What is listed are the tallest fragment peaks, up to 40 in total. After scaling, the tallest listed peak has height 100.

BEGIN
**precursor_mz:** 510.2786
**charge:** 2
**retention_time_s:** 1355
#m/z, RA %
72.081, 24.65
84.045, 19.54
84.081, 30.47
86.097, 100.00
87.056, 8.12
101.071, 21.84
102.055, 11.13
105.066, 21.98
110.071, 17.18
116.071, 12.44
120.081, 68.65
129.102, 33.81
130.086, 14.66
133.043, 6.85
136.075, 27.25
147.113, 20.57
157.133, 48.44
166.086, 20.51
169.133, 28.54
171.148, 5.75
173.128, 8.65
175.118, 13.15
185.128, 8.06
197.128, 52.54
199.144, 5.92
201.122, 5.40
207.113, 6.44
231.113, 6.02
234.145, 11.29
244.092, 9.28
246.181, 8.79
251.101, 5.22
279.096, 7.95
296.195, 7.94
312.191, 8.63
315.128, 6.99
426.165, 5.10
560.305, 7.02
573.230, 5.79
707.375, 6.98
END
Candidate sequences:
1) AIQFANEVK | 99%
Modified residues: none
Molecular formula: C46H74N12O14
Matched intensity: 61%
Bond coverage: 5 of 8
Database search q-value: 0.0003
Protein match: carbamoyl-phosphate synthase (ammonia) (PF3D7_1308200, Q8IEN3)
Position in protein: 1981-1989
Species: Plasmodium falciparum
Neutral mass: 1018.543 Da
Stretches of unproven order: A1-I2, A5-E7
Fragment matches: 147.11 y1, 246.18 y2, 560.31 y5, 707.38 y6, 185.13 b2, 129.10 y1-H2O, 130.09 y1-NH3, 157.13 a2, 244.09 int NE, 315.13 int ANE, 72.08 imm V, 84.05 imm E-H2O, 84.08 imm K-NH3, 86.10 imm L/I, 87.06 imm N, 101.07 imm Q, 102.06 imm E, 120.08 imm F

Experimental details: The origin of the sample is Plasmodium falciparum 3D7. Interaction partners of the Plasmodium falciparum RING-box protein Rbx1 were identified by Myc-Trap immunoprecipitation from parasites episomally expressing myc-tagged PfRbx1. Wild type D10 parasites processed the same way served as the control, with three experiments each. Recorded for this sample: genotype: episomal PfRbx1-myc expression; treatment: Myc-Trap immunoprecipitation; extract: anti-Myc immunoprecipitate eluate. The digestion used trypsin. Tandem mass spectra were obtained on Q Exactive HF by means of HCD fragmentation.